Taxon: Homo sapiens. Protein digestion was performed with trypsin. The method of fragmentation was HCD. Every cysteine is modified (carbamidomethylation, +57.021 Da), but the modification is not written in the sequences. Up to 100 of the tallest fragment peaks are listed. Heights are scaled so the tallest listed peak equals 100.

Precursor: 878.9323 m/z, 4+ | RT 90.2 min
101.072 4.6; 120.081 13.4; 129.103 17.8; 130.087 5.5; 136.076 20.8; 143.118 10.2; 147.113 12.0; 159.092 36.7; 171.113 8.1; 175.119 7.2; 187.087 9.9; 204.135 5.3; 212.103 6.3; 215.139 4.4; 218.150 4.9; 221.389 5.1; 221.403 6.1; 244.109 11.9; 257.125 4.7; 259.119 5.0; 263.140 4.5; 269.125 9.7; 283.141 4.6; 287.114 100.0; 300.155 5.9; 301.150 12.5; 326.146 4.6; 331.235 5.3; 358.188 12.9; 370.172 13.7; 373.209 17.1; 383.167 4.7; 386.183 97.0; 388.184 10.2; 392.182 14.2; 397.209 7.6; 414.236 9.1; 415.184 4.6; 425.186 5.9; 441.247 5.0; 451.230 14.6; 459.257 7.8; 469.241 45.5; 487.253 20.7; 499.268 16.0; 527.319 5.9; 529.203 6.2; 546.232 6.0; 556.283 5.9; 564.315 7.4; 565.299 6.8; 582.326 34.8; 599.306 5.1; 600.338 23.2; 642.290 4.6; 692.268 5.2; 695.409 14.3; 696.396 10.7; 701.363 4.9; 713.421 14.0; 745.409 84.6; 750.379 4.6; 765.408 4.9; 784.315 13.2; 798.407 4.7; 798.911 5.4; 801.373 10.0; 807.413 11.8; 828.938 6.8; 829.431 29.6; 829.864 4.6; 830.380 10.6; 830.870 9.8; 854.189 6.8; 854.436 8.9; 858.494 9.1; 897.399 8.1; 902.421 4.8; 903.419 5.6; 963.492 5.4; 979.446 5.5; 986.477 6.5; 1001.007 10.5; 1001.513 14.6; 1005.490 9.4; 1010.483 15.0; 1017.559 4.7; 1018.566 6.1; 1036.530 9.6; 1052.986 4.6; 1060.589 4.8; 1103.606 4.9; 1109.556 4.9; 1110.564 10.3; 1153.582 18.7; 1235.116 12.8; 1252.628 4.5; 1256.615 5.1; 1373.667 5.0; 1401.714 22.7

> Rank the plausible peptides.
{"[Carbamyl]-GWVLGPNNYYSFASQQQKPEDTTIPSTELAK": 0.99}

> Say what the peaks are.
147.113 y1
218.150 y2
331.235 y3
745.409 y7
373.209 y7++
858.494 y8
1060.589 y10
1401.714 y13
701.363 y13++
765.408 y14++
829.431 y15++
1001.007 y18++
1036.530 y19++
1153.582 y21++
1235.116 y22++
1373.667 y24++
986.477 y26+++
1005.490 y27+++
287.114 b2
386.183 b3
499.268 b4
556.283 b5
129.103 y1-H2O
130.087 y1-NH3
259.119 a2
358.188 a3
143.118 LG-CO internal
171.113 LG internal
212.103 PN internal
215.139 TI internal
257.125 QQ internal
269.125 GPN internal
326.146 PNN internal
383.167 GPNN internal
415.184 PSTE internal
599.306 PSTELA internal
101.072 imm(Q)
120.081 imm(F)
136.076 imm(Y)
159.092 imm(W)
1001.513 y18++ iso1

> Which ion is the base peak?
The ion observed at m/z 287.114 is b2. It represents the first 2 residues (GW), charge 1+.